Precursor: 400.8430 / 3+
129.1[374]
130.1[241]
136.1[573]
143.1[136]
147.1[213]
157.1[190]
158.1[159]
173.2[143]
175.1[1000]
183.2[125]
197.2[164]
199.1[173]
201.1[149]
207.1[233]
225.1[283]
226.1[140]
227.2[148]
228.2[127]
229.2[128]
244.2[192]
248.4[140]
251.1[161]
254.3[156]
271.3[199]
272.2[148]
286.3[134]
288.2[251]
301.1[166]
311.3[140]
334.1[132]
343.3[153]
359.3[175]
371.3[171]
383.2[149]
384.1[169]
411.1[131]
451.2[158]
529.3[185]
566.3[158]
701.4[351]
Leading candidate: no confident match
Neutral mass: 1199.507 Da

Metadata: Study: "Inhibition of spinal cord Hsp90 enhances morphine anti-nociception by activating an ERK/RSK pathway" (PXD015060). The biological material was derived from Mus musculus. The sample: material: spinal cord lysate; extract: SDS-PAGE gel slice, in-gel trypsin digest. Run on Orbitrap Fusion Lumos. Fragment masses are of low resolution, good to about 0.5 m/z.